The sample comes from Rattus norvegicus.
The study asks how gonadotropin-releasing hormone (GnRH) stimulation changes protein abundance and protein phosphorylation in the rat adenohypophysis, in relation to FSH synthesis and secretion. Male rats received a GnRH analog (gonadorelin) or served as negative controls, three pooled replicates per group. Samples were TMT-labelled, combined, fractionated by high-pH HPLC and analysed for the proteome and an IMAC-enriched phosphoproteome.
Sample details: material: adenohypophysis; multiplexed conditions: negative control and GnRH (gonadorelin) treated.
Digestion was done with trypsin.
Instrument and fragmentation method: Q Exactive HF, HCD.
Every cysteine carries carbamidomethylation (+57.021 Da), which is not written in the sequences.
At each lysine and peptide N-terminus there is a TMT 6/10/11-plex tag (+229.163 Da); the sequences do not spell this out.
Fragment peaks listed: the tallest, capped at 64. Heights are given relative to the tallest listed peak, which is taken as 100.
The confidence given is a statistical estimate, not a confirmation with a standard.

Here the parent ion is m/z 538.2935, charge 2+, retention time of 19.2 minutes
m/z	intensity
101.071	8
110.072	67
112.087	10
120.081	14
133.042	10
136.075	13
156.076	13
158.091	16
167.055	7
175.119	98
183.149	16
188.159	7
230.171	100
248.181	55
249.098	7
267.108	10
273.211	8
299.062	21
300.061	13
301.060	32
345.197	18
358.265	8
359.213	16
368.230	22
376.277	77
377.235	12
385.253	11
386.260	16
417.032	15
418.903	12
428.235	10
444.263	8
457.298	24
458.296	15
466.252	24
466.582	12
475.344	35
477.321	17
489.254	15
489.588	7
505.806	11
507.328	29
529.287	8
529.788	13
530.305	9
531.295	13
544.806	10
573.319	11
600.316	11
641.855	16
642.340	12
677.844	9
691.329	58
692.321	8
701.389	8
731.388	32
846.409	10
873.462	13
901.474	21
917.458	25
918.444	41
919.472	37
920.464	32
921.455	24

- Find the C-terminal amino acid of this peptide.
  R = arginine.

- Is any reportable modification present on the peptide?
  None to report.

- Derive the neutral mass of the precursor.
  The calculation (m/z − 1.00728) × 2 returns 1074.572 Da.

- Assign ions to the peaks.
  230.17 = whole tag, 175.12 = y1, 691.33 = b4, 731.39 = y6, 368.23 = y3-17, 901.47 = b6, 345.20 = b1, 158.09 = y1-17, 531.30 = b3, 529.79 = p-17^2+, 385.25 = y3, 133.04 = C(cam) immonium, 112.09 = R-17 immonium, 529.29 = p-18^2+, 444.26 = b2

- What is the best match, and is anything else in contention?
    DVSCPIR	0.90

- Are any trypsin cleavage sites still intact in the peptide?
  No, none.

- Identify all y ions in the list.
  y1, y3 and y6.

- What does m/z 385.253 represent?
  Identity of m/z 385.253: y3 - the last 3 residues (PIR), charge 1+.

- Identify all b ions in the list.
  b1, b2, b3, b4 and b6.